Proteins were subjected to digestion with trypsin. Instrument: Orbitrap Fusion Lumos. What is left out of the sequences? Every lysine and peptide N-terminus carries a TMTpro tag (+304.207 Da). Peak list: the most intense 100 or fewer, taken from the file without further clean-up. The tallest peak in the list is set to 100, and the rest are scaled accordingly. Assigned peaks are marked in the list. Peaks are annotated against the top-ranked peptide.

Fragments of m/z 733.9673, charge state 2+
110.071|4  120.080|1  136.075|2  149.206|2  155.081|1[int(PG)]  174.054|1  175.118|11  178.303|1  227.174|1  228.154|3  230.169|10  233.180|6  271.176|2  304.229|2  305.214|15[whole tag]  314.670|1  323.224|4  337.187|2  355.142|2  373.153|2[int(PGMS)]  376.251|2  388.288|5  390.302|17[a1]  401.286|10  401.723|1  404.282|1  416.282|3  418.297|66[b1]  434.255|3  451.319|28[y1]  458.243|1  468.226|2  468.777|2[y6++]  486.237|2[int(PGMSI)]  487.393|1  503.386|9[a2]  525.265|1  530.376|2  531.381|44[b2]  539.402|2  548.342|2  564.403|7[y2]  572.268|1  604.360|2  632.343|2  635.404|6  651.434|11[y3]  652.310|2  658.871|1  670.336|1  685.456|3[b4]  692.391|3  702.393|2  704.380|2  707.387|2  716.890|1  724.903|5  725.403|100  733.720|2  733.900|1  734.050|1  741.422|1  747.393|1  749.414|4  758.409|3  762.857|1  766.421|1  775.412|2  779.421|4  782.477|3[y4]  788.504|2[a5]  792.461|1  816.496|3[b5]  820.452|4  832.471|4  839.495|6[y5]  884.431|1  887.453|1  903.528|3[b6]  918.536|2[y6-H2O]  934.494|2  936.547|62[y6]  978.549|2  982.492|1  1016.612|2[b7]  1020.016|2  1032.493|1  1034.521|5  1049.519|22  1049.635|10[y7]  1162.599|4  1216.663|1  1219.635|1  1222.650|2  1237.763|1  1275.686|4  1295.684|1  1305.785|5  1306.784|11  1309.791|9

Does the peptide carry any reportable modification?
No, nothing to report.

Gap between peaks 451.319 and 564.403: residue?
The observed gap, 113.084, agrees with the residue mass of leucine or isoleucine (L/I), 113.084.

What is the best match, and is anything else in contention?
- LIPGMSIK, 0.99

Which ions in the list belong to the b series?
b1, b2, b4, b5, b6 and b7.